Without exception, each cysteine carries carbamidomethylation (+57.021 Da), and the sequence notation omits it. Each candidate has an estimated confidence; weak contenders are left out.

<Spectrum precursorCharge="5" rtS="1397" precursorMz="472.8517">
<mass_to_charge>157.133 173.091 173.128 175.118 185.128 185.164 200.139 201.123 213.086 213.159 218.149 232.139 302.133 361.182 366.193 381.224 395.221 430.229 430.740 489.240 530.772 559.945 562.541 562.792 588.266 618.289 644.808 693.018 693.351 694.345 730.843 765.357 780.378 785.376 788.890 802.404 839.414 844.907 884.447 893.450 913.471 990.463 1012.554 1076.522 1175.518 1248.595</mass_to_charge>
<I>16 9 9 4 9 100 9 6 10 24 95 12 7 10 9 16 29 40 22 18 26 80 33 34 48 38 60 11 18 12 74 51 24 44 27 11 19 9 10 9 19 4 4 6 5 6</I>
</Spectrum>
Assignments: 175.12 y(1) | 232.14 y(2) | 361.18 y(3) | 489.24 y(4) | 366.19 y(7)(2+) | 1175.52 y(11) | 588.27 y(11)(2+) | 644.81 y(12)(2+) | 694.35 y(13)(2+) | 693.02 y(19)(3+) | 185.13 b(2) | 157.13 a(2) | 693.35 y(19)(3+) 13C
Plausible peptides:
#1 LAVLRPGEHVLGEEEGGKQEGR (prob. 90%)
Elemental formula: C100H166N32O34 | Precursor error: -1.0 ppm | Cleavages seen: 10 of 21 | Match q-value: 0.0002 | Protein's organism: Mycolicibacterium smegmatis
Likely also present: IVTATREPEKFGMPDAK (4+), giving 213.16 b(2) | 218.15 y(2) | 430.23 y(4) | 618.29 y(6) | 765.36 y(7) | 893.45 y(8) | 1248.60 y(11)

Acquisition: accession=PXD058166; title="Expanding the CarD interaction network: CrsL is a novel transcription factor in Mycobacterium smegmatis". Sample organism: Mycolicibacterium smegmatis. Experimental condition: material: cells; genotype: wild type (untagged); time: stationary phase (24 h); medium: Middlebrook 7H9 with 0.2% glycerol and 0.05% Tween 80; extract: anti-FLAG immunoprecipitation eluate. For digestion, trypsin was used. The fragmentation method was HCD, and the measurements were made on Orbitrap Fusion Lumos.